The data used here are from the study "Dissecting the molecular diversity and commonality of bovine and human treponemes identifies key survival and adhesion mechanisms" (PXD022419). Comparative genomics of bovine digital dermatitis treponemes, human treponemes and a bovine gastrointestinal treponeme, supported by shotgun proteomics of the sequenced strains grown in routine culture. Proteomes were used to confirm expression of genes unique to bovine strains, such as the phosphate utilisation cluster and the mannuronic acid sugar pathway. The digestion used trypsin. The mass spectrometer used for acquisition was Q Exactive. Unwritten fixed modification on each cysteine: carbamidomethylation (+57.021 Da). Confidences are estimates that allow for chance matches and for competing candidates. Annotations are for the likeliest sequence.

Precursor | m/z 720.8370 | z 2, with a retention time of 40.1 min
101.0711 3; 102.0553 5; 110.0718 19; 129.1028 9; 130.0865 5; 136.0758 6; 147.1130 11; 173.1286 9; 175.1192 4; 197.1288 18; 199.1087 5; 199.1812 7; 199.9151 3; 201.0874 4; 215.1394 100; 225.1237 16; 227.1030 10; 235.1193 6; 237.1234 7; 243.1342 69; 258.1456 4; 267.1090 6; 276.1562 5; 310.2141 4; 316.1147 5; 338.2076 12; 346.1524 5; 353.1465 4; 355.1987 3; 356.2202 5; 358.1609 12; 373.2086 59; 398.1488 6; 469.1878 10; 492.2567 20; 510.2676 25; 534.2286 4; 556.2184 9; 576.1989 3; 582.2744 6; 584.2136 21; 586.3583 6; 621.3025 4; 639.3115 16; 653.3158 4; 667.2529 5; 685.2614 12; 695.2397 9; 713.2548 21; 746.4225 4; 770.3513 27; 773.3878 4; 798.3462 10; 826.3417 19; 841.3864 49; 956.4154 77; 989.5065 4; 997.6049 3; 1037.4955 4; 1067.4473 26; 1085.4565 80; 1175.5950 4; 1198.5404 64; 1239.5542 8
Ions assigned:
m/z 102.06: a1
m/z 110.07: imm(H)
m/z 129.10: y1-18
m/z 130.09: y1-17
m/z 147.11: y1
m/z 199.11: internal PE-28
m/z 215.14: a2
m/z 225.12: b2-18
m/z 227.10: internal PE
m/z 235.12: internal HP
m/z 243.13: b2
m/z 258.15: y2-18
m/z 267.11: internal EH
m/z 276.16: y2
m/z 316.11: internal EDA
m/z 338.21: b3-18
m/z 355.20: y3-18
m/z 356.22: b3
m/z 358.16: internal LED
m/z 373.21: y3
m/z 398.15: internal MEH
m/z 469.19: internal AMEH
m/z 492.26: y4-18
m/z 510.27: y4
m/z 534.23: y9-18(2+)
m/z 582.27: b5-18
m/z 621.30: y5-18
m/z 639.31: y5
m/z 653.32: b6-18
m/z 770.35: y6
m/z 841.39: y7
m/z 956.42: y8
m/z 1067.45: y9-18
m/z 1085.46: y9
m/z 1198.54: y10
Proposed sequence: ELLEDAMEHPEK
P(correct): 0.99
Modified residues: none; Elemental formula: C61H97N15O23S; Precursor mass error: -0.6 ppm; Explained intensity: 78%; Protein match: Formate acetyltransferase (pflB, A0AAE6IX37); Neutral mass: 1439.659 Da; Stretches of unproven order: E1-L2